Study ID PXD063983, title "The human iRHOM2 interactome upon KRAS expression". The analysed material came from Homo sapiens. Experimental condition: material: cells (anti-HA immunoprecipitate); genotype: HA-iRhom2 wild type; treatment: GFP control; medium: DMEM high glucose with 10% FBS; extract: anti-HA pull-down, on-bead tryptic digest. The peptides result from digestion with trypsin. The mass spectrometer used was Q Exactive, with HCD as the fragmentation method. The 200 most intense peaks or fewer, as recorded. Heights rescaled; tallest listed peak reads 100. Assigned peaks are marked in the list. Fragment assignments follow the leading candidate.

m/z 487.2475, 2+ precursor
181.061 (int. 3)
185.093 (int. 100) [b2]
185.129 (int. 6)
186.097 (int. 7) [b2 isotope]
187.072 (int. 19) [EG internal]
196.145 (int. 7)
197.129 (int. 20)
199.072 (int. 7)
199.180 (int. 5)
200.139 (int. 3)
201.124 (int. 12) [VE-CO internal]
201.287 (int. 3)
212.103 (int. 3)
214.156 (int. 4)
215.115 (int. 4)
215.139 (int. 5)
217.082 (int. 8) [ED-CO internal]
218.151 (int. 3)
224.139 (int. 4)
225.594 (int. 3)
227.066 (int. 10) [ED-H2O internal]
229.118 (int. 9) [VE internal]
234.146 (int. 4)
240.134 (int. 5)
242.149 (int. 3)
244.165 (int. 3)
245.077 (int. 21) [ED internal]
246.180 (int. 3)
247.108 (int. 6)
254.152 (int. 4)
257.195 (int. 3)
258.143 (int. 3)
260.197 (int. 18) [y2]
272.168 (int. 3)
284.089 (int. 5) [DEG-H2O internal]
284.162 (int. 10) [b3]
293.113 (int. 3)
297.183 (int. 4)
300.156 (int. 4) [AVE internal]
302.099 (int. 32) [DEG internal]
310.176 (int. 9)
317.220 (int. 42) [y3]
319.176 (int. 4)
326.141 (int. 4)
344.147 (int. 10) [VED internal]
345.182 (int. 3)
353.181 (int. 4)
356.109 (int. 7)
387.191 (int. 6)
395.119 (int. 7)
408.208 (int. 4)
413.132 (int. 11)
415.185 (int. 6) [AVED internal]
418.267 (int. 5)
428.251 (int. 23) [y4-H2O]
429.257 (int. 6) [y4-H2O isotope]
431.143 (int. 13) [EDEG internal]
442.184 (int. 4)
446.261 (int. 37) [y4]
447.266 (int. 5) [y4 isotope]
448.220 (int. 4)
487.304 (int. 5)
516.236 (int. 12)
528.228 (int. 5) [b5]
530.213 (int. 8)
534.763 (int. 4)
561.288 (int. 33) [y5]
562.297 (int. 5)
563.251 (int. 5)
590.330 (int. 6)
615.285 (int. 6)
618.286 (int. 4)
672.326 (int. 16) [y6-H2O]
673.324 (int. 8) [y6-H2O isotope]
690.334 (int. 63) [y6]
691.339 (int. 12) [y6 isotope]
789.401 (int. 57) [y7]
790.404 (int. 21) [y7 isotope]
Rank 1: [+26.0157]-SAVEDEGLK
Match confidence: highly likely, 90%
PTMs: an acetaldehyde adduct on the N-terminus; Calculated mass: 972.4764 Da; Error: +4.2 ppm; Protein: Heat shock 70 kDa protein 1A (HSPA1A, P0DMV8); Position in protein: 551-559; Order not fixed by the main ion series: S1-A2, L8-K9